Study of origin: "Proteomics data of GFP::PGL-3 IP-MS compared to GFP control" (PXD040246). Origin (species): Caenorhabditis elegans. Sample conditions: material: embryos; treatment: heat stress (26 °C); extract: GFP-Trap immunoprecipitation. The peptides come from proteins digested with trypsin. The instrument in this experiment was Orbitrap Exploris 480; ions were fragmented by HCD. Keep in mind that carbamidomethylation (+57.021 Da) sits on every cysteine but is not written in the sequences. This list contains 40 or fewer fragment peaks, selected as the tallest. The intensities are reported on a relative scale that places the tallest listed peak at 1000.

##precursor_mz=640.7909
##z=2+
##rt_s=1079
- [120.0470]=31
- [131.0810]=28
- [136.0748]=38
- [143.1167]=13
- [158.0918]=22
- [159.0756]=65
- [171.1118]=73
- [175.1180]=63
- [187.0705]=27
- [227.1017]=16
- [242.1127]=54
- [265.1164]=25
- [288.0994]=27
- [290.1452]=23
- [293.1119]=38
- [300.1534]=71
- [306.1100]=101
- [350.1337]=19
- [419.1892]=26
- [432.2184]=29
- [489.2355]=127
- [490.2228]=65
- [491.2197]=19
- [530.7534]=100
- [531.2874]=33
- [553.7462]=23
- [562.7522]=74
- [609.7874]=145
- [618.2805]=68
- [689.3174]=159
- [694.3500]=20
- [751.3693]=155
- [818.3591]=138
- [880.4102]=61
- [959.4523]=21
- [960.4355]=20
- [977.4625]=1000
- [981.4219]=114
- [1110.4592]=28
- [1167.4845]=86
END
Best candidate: LGEYEAQAEDR - high
Molecular formula: C53H81N15O22 | Cleavages seen: 10 of 10 | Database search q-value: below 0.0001 | Source protein: K Homology domain-containing protein (vgln-1, Q17832) | Position in protein: 992-1002 | Precursor neutral mass: 1279.567 Da | Stretches of unproven order: none
Peaks accounted for:
- Imm-Y, 136.0748
- a2, 143.1167
- y1-NH3, 158.0918
- b2, 171.1118
- y1, 175.1180
- y2, 290.1452
- b3, 300.1534
- internal-GEY, 350.1337
- y3, 419.1892
- y4, 490.2228
- y8 2+, 491.2197
- y5, 618.2805
- y6, 689.3174
- y7, 818.3591
- y8, 981.4219
- y9, 1110.4592
- y10, 1167.4845